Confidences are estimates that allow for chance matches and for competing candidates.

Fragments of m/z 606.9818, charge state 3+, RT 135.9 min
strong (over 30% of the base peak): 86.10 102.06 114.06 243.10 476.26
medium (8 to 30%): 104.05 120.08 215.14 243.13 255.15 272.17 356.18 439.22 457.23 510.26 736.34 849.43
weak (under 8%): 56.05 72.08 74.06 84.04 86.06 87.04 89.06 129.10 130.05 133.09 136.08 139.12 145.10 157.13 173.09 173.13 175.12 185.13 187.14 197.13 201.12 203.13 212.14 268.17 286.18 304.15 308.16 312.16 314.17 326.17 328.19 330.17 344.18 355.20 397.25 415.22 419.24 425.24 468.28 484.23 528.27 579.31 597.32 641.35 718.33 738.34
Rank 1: (+42.01)-AELTALESLIEMGFPR [very high]
PTMs: acetylation on the N-terminus
Formula: C81H131N19O26S
Share of listed intensity explained: 92%
Protein: UBX domain-containing protein 1 (UBXN1, Q04323)
Position in protein: 2-17
Neutral mass: 1817.924 Da
Residues whose order the peaks leave open: E7-L9
Peak annotations: y1 (175.12), y2 (272.17), y3 (419.24), y4 (476.26), y5++ (304.15), y6 (736.34), y7 (849.43), b1 (114.06), b2 (243.10), b3 (356.18), b4 (457.23), b5 (528.27), b6 (641.35), y2-NH3 (255.15), y6-H2O (718.33), b4-H2O (439.22), b5-H2O (510.26), a1 (86.06), a3 (328.19), int TA-CO (145.10), int AL-CO (157.13), int TA (173.09), int SL-CO (173.13), int AL (185.13), int LT-CO (187.14), int LT-H2O (197.13), int SL (201.12), int LT (215.14), int EL (243.13), int LTA-H2O (268.17), int LTA (286.18), int LES-H2O (312.16), int ALE (314.17), int ELT-H2O (326.17), int LES (330.17), int ELT (344.18), int ELTA (415.22), Imm-T (74.06), Imm-E-H2O (84.04), Imm-L/I (86.10), Imm-E (102.06), Imm-M (104.05), Imm-F (120.08)

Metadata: The biological material was derived from Homo sapiens. Recorded for this sample: strain: SH-SY5Y; material: cell lysate tryptic digest (pooled, untreated cells); treatment: none (unconverted control digest); dose: none. The protease used was trypsin. Acquisition was done on Q Exactive.